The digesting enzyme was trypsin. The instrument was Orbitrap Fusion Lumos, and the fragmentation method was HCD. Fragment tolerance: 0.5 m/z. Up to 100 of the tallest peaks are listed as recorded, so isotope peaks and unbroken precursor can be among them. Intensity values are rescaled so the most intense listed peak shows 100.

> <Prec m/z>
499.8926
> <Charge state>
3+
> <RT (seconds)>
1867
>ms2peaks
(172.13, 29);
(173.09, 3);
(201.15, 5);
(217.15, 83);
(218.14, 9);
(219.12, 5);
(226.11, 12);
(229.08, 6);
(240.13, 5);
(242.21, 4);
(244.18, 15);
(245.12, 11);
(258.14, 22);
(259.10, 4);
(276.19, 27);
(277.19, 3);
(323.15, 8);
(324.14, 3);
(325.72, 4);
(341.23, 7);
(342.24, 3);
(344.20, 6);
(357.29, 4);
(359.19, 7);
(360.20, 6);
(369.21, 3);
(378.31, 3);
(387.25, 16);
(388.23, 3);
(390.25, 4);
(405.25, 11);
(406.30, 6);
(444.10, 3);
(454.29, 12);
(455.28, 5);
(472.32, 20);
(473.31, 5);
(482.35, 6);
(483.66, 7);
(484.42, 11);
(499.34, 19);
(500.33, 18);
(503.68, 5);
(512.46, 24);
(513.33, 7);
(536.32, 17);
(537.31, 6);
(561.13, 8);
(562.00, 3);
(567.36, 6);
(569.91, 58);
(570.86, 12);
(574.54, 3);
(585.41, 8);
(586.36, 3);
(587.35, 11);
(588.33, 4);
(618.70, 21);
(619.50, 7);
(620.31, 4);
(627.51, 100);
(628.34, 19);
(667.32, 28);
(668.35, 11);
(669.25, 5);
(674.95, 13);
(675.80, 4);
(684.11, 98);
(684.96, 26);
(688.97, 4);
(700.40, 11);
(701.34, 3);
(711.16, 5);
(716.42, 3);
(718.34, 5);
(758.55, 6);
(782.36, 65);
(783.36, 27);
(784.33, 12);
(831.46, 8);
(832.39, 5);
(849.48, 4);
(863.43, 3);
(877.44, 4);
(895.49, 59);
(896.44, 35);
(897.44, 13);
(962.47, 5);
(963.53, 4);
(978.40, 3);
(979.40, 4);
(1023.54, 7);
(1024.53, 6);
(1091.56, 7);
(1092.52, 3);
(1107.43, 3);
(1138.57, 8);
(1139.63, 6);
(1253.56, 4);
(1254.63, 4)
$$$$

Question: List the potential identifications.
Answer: MLDDKLDMMEEK
Posterior probability: 0.99
Other possibilities: none in contention

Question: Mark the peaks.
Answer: 627.51 [y10(2+)] | 684.11 [y11(2+)] | 217.15 [a2] | 782.36 [y6] | 895.49 [y7] | 569.91 [y9(2+)] | 896.44 [y7 isotope] | 667.32 [y5] | 276.19 [y2] | 783.36 [y6 isotope] | 512.46 [y8(2+)] | 258.14 [y2-H2O] | 536.32 [y4] | 387.25 [y3-H2O] | 674.95 [y11-H2O(2+)] | 405.25 [y3] | 668.35 [y5 isotope] | 1138.57 [y9] | 831.46 [b7] | 1023.54 [y8] | 1139.63 [y9 isotope] | 537.31 [y4 isotope] | 1024.53 [y8 isotope] | 962.47 [b8] | 832.39 [b7 isotope] | 1253.56 [y10] | 1254.63 [y10 isotope] | 877.44 [y7-H2O] | 716.42 [b6]

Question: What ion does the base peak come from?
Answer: The peak at m/z 627.51 is y10(2+): the last 10 residues (DDKLDMMEEK), charge 2+.

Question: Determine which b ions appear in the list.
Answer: b6, b7 and b8.

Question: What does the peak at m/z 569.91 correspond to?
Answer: The peak at m/z 569.91 belongs to y9(2+), i.e. the last 9 residues (DKLDMMEEK), charge 2+.